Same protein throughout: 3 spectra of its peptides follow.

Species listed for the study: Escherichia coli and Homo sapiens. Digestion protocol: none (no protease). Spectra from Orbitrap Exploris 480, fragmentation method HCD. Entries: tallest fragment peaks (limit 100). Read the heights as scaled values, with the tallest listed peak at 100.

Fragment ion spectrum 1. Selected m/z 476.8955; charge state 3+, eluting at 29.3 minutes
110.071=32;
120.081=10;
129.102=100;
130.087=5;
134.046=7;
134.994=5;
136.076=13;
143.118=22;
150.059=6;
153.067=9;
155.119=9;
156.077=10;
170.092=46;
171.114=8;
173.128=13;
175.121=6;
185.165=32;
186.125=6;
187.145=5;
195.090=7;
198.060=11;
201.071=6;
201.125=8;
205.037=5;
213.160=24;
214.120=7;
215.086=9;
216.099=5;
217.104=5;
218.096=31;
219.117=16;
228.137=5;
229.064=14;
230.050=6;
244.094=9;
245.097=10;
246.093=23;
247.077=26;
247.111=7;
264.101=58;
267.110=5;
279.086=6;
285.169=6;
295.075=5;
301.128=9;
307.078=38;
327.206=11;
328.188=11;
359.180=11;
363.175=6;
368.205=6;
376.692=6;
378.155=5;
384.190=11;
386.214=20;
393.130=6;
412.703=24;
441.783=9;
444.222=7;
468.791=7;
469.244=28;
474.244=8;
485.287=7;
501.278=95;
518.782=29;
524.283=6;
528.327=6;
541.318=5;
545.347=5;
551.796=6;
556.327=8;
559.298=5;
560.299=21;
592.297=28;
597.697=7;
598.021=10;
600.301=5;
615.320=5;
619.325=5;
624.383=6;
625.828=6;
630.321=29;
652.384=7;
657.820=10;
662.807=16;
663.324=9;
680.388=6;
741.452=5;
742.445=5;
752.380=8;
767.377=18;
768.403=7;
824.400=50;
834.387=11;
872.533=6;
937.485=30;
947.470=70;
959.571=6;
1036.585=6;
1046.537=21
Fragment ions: 501.278: y4 | 824.400: y7 | 110.071: imm(H) | 218.096: a2 | 937.485: y8 | 518.782: y9++ | 630.321: y5 | 592.297: y10++ | 469.244: y8++ | 412.703: y7++ | 246.093: b2 | 560.299: y10-CH4SO++ | 386.214: y3-H2O | 767.377: y6 | 229.064: b2-NH3 | 384.190: y6++ | 657.820: y11++ | 393.130: b3
Call: NMM[+15.9949]VLGHEPRQT (0.99)

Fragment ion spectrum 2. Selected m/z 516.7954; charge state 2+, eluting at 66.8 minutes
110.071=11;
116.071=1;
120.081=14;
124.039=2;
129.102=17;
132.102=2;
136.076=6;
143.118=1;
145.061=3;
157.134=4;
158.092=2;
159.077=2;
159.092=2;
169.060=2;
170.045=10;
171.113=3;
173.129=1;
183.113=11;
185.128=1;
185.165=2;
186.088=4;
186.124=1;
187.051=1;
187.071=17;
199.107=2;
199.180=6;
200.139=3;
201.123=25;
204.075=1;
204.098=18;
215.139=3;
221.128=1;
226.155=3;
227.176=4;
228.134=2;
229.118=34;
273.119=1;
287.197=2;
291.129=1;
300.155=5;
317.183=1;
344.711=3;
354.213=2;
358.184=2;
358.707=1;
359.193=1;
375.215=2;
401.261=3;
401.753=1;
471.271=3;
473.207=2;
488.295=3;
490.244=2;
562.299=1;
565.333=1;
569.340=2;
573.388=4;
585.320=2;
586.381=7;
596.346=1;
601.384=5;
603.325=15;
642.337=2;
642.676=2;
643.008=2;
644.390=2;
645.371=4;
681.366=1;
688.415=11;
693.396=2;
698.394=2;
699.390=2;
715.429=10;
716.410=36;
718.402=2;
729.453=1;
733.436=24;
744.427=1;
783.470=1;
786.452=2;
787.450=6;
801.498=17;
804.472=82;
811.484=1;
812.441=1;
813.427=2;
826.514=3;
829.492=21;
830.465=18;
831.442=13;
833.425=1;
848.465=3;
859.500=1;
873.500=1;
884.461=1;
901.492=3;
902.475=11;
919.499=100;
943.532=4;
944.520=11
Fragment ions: 919.499: y8 | 804.472: y7 | 716.410: b6 | 229.118: b2 | 201.123: a2 | 733.436: y6 | 829.492: b7 | 204.098: y2 | 187.071: y2-NH3 | 801.498: a7 | 603.325: b5 | 120.081: imm(F) | 902.475: y8-NH3 | 688.415: a6 | 787.450: y7-NH3 | 199.180: int LI-CO | 300.155: b3 | 943.532: b8 | 227.176: int LI | 186.088: y2-H2O | 901.492: y8-H2O | 488.295: int AFRL | 200.139: int IN-CO | 375.215: int AFR | 228.134: int IN | 490.244: int DAFR | 698.394: b6-H2O | 569.340: y5-NH3 | 811.484: b7-H2O | 358.707: b6++ | 317.183: y3
Call: IDAFRLINA (0.99)

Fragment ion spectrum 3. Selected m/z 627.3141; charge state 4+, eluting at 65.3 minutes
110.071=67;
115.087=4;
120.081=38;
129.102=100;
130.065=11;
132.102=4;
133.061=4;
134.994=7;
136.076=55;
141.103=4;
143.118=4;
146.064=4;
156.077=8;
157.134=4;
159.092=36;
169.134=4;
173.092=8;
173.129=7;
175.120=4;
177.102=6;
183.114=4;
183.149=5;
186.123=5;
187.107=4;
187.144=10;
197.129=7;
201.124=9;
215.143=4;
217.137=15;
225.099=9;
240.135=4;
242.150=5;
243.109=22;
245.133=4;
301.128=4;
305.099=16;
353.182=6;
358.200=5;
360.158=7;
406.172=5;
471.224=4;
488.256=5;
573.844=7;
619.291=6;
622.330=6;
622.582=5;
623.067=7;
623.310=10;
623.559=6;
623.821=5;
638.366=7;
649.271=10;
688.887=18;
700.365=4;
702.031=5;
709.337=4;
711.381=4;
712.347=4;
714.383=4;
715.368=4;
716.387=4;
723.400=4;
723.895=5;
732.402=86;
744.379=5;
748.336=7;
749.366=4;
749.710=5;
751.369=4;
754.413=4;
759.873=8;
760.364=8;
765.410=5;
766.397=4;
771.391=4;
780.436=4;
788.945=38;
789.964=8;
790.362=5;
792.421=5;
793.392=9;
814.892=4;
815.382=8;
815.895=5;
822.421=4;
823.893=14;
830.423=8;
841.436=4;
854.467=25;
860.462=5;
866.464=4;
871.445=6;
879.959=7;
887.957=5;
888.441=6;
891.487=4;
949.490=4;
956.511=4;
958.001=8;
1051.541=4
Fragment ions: 110.071: imm(H) | 136.076: imm(Y) | 159.092: imm(W) | 243.109: y2 | 823.893: y14++ | 649.271: y5 | 225.099: y2-H2O | 793.392: y20+++ | 815.382: y14-NH3++ | 958.001: b17++ | 830.423: b14++ | 759.873: y13++ | 360.158: int MLD | 879.959: b15++ | 748.336: y6 | 623.067: parent-NH3++++ | 619.291: b5 | 871.445: b15-NH3++ | 406.172: y3 | 749.710: y19+++ | 860.462: b7 | 488.256: b4 | 471.224: b4-NH3 | 709.337: y12++ | 949.490: b17-NH3++ | 814.892: y14-H2O++
Call: KMLDMLKQTGRPEMVVGWYHS (0.99)

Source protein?
26S proteasome non-ATPase regulatory subunit 14 (PSMD14, O00487, Homo sapiens).

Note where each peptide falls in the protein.
KMLDMLKQTGRPEMVVGWYHS (94-114), IDAFRLINA (157-165), NMMVLGHEPRQT (166-177).

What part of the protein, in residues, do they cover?
The protein has 310 residues and they cover 42 of them (14%).